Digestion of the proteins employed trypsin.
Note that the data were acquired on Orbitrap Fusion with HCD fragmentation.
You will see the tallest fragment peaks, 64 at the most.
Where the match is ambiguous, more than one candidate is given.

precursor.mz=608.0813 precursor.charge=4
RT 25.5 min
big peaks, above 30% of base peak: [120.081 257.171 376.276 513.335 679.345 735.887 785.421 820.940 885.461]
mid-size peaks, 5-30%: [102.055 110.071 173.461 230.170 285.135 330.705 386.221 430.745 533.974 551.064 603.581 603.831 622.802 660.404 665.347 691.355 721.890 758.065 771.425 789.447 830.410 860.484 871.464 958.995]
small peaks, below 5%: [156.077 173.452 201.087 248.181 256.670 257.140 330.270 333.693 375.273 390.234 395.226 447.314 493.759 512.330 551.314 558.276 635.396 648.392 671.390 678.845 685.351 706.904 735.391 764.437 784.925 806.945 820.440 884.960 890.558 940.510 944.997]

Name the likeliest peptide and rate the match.
(ac)-ADEK(tmt)DREEIIVAEFHK(tmt) - 0.99

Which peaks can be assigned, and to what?
y(1) 376.276, y(2) 513.335, y(2) 2+ 257.171, y(3) 660.404, y(3) 2+ 330.705, y(4) 789.447, y(4) 2+ 395.226, y(5) 860.484, y(5) 2+ 430.745, y(11) 3+ 533.974, y(14) 4+ 551.064, b(5) 830.410, b(6) 2+ 493.759, b(7) 2+ 558.276, b(8) 2+ 622.802, b(9) 2+ 679.345, b(10) 2+ 735.887, b(11) 2+ 785.421, b(12) 2+ 820.940, b(13) 2+ 885.461, b(14) 2+ 958.995, b(15) 3+ 685.351, y(4)-H2O 2+ 386.221, a(2) 201.087, precursor-H2O 4+ 603.581, precursor-NH3 4+ 603.831, int FH-CO 257.140, int FH 285.135, immonium E 102.055, immonium H 110.071, immonium F 120.081, intact tag 230.170, y(14) 4+ isotope 551.314